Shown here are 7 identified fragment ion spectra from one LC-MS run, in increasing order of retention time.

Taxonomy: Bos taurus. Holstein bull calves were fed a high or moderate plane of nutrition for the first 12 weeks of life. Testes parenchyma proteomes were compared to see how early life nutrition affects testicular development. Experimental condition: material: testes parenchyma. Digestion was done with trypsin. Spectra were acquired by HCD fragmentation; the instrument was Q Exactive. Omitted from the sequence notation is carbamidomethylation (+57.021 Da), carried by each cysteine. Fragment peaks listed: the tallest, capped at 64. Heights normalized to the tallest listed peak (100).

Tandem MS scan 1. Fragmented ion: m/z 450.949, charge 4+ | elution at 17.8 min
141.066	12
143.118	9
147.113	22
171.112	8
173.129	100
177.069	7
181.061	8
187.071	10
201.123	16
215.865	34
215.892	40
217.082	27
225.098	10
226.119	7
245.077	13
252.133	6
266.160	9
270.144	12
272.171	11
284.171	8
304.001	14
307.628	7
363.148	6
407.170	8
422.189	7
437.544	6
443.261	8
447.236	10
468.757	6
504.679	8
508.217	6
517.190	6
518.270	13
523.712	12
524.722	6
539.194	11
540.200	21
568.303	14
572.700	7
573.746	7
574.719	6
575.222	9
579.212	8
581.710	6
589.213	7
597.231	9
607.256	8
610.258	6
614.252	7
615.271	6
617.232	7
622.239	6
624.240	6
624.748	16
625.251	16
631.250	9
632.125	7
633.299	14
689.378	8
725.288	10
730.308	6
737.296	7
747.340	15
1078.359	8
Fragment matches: 147.113 -> y1 +K; 284.171 -> y2 +H; 447.236 -> y3 +Y; 518.270 -> y4 +A; 633.299 -> y5 +D; 747.340 -> y6 +N; 201.123 -> b2 +SL; 266.160 -> y2-H2O; 730.308 -> y6-NH3; 173.129 -> a2
Candidate sequences:
  SLDEHTNQENDAYHK - high
Bond coverage: 7 of 14
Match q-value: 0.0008
Precursor neutral mass: 1799.767 Da

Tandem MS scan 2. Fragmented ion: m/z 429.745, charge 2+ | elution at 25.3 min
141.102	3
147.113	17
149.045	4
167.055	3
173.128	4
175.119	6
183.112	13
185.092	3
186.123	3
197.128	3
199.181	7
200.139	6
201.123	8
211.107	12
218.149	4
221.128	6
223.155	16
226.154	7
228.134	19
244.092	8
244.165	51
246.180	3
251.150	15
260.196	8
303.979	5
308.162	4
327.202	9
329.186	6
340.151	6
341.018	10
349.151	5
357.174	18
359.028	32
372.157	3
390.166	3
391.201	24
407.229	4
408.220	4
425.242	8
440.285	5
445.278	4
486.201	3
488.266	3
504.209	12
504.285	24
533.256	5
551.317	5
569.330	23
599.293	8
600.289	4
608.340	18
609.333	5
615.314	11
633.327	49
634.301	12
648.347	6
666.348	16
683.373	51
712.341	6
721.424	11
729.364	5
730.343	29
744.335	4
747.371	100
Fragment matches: 147.113 -> y1 +K; 260.196 -> y2 +L; 445.278 -> y4 +GQ; 608.340 -> y5 +Y; 721.424 -> y6 +L; 251.150 -> b2 +HL; 599.293 -> b5 +YGQ; 223.155 -> a2
Candidate sequences:
  HLYGQLK - fairly high
Bond coverage: 5 of 6
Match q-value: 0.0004
Precursor neutral mass: 857.475 Da

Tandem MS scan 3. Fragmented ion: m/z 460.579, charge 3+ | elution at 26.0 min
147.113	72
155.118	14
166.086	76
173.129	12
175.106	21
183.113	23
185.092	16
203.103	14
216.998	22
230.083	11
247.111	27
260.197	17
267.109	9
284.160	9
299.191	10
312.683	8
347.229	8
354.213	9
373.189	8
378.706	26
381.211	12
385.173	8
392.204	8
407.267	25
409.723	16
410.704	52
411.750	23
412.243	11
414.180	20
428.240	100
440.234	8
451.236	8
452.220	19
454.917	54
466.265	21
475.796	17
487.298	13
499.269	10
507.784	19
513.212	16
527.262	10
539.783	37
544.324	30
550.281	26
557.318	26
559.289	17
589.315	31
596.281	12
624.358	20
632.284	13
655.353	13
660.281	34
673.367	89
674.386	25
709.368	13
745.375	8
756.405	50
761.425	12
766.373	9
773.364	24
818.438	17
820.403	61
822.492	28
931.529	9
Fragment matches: 487.298 -> y4; 624.358 -> y5 +H; 312.683 -> y5 2+; 761.425 -> y6 +H; 381.211 -> y6 2+; 818.438 -> y7 +G; 409.723 -> y7 2+; 931.529 -> y8 +I; 466.265 -> y8 2+; 539.783 -> y9 2+ +M(+15.99); 589.315 -> y10 2+ +V; 203.103 -> b2 +TT; 507.784 -> y9-CH4SO 2+; 557.318 -> y10-CH4SO 2+; 185.092 -> b2-H2O; 284.160 -> b3-H2O; 175.106 -> a2
Candidate sequences:
  TTVM(+15.99)IGHHQLAR - high
Bond coverage: 7 of 11
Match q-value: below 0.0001
Precursor neutral mass: 1378.715 Da
Looks chimeric with: VM(+15.99)EHFIK, 2+, precursor 460.24. Ions: 147.113 -> y1; 247.111 -> b2; 260.197 -> y2; 407.267 -> y3; 513.212 -> b4; 544.324 -> y4; 660.281 -> b5; 673.367 -> y5; 773.364 -> b6; 820.403 -> y6

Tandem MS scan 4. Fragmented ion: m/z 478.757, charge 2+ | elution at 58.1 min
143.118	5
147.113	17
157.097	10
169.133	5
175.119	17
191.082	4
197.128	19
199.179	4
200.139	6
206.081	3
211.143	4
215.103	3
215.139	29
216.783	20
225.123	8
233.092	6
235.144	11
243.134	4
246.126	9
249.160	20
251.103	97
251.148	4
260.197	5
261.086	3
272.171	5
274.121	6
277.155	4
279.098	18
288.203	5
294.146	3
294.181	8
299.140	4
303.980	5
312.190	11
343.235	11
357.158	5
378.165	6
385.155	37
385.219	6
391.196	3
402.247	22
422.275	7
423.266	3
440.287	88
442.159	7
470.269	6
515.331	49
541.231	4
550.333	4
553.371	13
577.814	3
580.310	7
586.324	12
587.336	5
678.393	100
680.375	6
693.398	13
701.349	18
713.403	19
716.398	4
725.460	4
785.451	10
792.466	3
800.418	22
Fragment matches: 147.113 -> y1 +K; 260.197 -> y2 +L; 423.266 -> y3 +Y; 586.324 -> y4 +Y; 701.349 -> y5 +D; 800.418 -> y6 +V; 157.097 -> b2 +GV
Candidate sequences:
  GVVDYYLK - fairly high
Bond coverage: 6 of 7
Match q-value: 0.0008
Precursor neutral mass: 955.499 Da
Looks chimeric with: ELCLPPVK, 2+, precursor 478.27. Ions: 243.134 -> b2; 343.235 -> y3; 440.287 -> y4; 553.371 -> y5; 713.403 -> y6

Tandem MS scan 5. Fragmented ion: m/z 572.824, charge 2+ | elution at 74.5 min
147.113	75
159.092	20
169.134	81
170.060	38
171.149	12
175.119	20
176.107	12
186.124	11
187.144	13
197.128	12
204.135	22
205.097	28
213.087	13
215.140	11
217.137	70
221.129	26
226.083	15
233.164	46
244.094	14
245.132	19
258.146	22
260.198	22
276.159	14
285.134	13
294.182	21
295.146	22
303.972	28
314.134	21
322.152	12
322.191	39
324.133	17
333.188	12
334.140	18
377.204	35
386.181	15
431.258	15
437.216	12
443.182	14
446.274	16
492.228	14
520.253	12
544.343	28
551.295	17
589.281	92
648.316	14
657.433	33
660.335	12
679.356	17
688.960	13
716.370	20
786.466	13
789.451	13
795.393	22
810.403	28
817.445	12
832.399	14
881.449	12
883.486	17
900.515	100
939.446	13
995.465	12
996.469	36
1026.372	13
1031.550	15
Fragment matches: 147.113 -> y1 +K; 260.198 -> y2 +I; 431.258 -> y4 +NG; 544.343 -> y5 +L; 657.433 -> y6 +I; 786.466 -> y7 +E; 900.515 -> y8 +N; 1031.550 -> y9 +M; 245.132 -> b2 +LM; 883.486 -> y8-NH3; 810.403 -> b7-H2O; 217.137 -> a2
Candidate sequences:
  LMNEILNGIK - high
Bond coverage: 8 of 9
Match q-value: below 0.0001
Precursor neutral mass: 1143.633 Da

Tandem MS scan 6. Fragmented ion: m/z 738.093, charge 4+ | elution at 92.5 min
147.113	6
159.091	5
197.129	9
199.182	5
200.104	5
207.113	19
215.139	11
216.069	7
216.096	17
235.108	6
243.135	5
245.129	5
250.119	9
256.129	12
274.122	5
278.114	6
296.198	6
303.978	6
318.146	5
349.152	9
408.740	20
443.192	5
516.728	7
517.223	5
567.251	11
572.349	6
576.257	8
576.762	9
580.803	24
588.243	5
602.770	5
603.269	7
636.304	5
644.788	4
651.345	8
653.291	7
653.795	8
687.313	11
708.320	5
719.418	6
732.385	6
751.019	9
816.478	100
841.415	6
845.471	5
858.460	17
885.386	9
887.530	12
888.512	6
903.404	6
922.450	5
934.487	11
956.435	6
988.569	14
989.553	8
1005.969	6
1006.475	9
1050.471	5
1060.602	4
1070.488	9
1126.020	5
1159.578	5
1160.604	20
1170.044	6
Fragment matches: 147.113 -> y1 +K; 708.320 -> y5; 922.450 -> y7 +LT; 841.415 -> y13 2+; 956.435 -> y15 2+ +DD; 1005.969 -> y16 2+ +V; 1070.488 -> y17 2+ +E; 1170.044 -> y19 2+ +AQ; 235.108 -> b2 +AY; 349.152 -> b3 +N; 1126.020 -> y18-NH3 2+; 885.386 -> b15-NH3 2+; 207.113 -> a2; 1006.475 -> y16 2+ iso1
Candidate sequences:
  AYNYVAQEVDDYHAFQILTHM(+15.99)YNK - fairly high
Bond coverage: 10 of 23
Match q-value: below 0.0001
Precursor neutral mass: 2948.343 Da

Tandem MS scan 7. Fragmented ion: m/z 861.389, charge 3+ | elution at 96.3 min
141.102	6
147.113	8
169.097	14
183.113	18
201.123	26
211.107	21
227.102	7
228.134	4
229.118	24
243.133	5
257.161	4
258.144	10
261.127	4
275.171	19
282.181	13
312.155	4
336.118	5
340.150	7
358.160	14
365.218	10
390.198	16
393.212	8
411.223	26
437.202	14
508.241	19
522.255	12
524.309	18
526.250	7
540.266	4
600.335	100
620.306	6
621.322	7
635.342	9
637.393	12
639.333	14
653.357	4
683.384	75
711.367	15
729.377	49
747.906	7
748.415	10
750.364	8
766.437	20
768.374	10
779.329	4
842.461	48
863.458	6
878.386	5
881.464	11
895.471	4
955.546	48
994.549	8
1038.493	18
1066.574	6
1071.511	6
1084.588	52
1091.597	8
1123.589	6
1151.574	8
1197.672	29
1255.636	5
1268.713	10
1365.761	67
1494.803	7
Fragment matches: 147.113 -> y1 +K; 620.306 -> y5; 1038.493 -> y9; 1151.574 -> y10 +L; 261.127 -> b2 +IM(+15.99); 779.329 -> b7; 878.386 -> b8 +V; 258.144 -> y2-H2O
Candidate sequences:
  IM(+15.99)QSSSEVGYDAM(+15.99)LGDFVNMVEK - fairly high
Bond coverage: 7 of 22
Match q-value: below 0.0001
Precursor neutral mass: 2581.145 Da
Looks chimeric with: EVEPALELLEPIDQK, 2+, precursor 861.96. Ions: 229.118 -> b2; 275.171 -> y2; 358.160 -> b3; 390.198 -> y3; 526.250 -> b5; 600.335 -> y5; 639.333 -> b6; 729.377 -> y6; 768.374 -> b7; 842.461 -> y7; 881.464 -> b8; 955.546 -> y8; 994.549 -> b9; 1084.588 -> y9; 1123.589 -> b10; 1197.672 -> y10; 1268.713 -> y11; 1365.761 -> y12; 1494.803 -> y13